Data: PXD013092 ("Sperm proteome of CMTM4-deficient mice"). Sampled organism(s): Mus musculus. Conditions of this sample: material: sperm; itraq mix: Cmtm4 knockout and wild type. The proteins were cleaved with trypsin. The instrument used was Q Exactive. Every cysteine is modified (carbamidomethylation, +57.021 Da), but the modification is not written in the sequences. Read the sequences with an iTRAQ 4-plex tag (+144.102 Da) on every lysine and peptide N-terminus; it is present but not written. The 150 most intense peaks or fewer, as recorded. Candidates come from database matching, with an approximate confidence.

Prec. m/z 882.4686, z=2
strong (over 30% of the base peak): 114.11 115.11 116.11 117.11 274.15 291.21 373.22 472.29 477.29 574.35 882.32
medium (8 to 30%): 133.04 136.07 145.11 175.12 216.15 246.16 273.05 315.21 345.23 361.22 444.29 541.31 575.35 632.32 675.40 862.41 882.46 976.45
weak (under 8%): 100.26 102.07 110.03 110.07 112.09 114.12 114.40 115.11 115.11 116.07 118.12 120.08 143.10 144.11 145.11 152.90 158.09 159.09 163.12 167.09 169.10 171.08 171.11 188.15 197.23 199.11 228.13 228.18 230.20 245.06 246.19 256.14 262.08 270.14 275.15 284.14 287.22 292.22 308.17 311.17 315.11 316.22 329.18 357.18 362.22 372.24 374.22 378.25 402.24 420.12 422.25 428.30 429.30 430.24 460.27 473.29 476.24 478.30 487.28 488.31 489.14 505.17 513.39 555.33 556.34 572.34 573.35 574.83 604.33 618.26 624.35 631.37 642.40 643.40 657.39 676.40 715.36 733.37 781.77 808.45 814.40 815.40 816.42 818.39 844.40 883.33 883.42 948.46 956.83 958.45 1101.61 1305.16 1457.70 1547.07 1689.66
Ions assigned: 291.21 (y1) | 477.29 (y2) | 574.35 (y3) | 675.40 (y4) | 274.15 (b1) | 373.22 (b2) | 472.29 (b3) | 632.32 (b4) | 733.37 (b5) | 862.41 (b6) | 976.45 (b7) | 460.27 (y2-NH3) | 556.34 (y3-H2O) | 657.39 (y4-H2O) | 715.36 (b5-H2O) | 844.40 (b6-H2O) | 958.45 (b7-H2O) | 246.16 (a1) | 345.23 (a2) | 444.29 (a3) | 604.33 (a4) | 948.46 (a7) | 171.11 (int(TP-CO)) | 199.11 (int(TP)) | 228.13 (int(NL)) | 256.14 (int(PW-CO)) | 262.08 (int(CT)) | 284.14 (int(PW)) | 311.17 (int(NLT-H2O)) | 329.18 (int(NLT)) | 357.18 (int(ENL)) | 505.17 (int(CTEN)) | 133.04 (imm(C(cam))) | 159.09 (imm(W)) | 145.11 (tag ion) | 114.11 (tag reporter) | 115.11 (tag reporter) | 115.11 (tag reporter) | 115.11 (tag reporter) | 116.11 (tag reporter) | 117.11 (tag reporter) | 118.12 (tag reporter isotope) | 275.15 (b1 isotope) | 292.22 (y1 isotope) | 374.22 (b2 isotope) | 473.29 (b3 isotope) | 478.30 (y2 isotope) | 575.35 (y3 isotope) | 676.40 (y4 isotope)
Sequence: EVVCTENLTPWK
Posterior probability: 0.99
Formula: C73[13C]6H126N18[15N]2O23S
Monoisotopic mass: 1762.9167 Da
Error: +3.3 ppm
Explained intensity: 72%
Bond coverage: 11 of 11
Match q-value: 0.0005
Organism: Mus musculus
Stretches of unproven order: none